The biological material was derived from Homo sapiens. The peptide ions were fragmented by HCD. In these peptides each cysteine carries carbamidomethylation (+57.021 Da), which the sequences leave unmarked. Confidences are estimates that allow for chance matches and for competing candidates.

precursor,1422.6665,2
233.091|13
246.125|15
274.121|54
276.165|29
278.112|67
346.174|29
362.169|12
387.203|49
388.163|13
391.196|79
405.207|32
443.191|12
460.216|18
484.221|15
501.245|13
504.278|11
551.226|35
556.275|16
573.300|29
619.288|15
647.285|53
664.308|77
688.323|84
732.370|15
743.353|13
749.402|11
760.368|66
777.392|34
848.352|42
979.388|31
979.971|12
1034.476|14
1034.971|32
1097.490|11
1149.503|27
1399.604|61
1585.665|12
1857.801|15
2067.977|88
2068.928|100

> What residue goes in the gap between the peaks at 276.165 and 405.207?
gap=129.042; residue=glutamate (E); residue mass=129.043

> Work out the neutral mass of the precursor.
(m/z − 1.00728) × 2 = 2843.318 Da.

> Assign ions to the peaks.
246.125: int. LC-CO, 274.121: int. LC, 276.165: y2, 278.112: b2, 387.203: int. LCI, 388.163: int. NLC, 391.196: b3, 405.207: y3, 501.245: int. NLCI, 551.226: b4, 647.285: b5-NH3, 664.308: b5, 688.323: y6, 749.402: a6, 760.368: b6-NH3, 777.392: b6, 848.352: y7, 979.388: y8, 1034.476: y20++, 1034.971: y20++ isotope, 1149.503: y10, 1399.604: y12, 1857.801: y18

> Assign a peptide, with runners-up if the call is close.
YNLCIIPIGGGTSVSYGLMCPADETR
Estimated confidence: 0.99